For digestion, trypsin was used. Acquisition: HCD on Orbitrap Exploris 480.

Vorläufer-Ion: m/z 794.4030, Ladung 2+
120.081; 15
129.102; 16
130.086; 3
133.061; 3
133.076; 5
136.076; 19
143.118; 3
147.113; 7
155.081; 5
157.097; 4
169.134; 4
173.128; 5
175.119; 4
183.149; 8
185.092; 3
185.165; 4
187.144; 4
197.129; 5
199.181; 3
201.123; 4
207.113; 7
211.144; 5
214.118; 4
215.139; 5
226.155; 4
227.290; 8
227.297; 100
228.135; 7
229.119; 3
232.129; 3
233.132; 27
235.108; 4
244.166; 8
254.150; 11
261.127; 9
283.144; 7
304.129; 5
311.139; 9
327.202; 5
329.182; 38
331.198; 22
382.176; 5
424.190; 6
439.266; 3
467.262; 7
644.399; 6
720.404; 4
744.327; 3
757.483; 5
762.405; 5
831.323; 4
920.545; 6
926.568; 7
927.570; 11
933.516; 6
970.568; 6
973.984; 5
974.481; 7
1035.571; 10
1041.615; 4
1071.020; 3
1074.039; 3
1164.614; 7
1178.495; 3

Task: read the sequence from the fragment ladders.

The precursor has m/z 794.4030 and charge 2+, which gives a neutral mass of 1586.791 Da.

y ladder from the C-terminus, baseline water + proton = 19.018:
y1 147.113: +128.095 = K
y2 244.166: +97.053 = P
y3 331.198: +87.032 = S
y 644.399: +313.201 = a gap, left open
y 757.483: +113.084 = L/I
y 920.545: +163.062 = Y
y 1035.571: +115.026 = D
y 1164.614: +129.043 = E
The gap from the last y ion to the whole peptide (MH+) is 423.18, which corresponds to a gap, left open

b ladder from the N-terminus, baseline proton = 1.007:
b2 261.127: +260.120 = a gap consistent with L/I + M(+15.99), or P + Y
b3 424.190: +163.063 = Y
b 831.323: +407.133 = a gap, left open

Partial sequence: (260.120 Da)YEDYL(313.201 Da)SPK. L = Leu or Ile.

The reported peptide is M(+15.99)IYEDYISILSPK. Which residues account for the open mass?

Gap 260.120 -> M(+15.99)I (260.119)
Gap 313.201 -> SIL (313.200)
Calculated mass 1586.790 Da; observed 1586.791 Da.

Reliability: 99%
Fragment assignments: 129.102 [y1-H2O], 130.086 [y1-NH3], 136.076 [Y immonium], 147.113 [y1], 197.129 [b2-CH4SO], 226.155 [y2-H2O], 233.132 [a2], 244.166 [y2], 261.127 [b2], 331.198 [y3], 424.190 [b3], 644.399 [y6], 757.483 [y7], 762.405 [precursor-CH4SO++], 831.323 [b6], 920.545 [y8], 1035.571 [y9], 1164.614 [y10]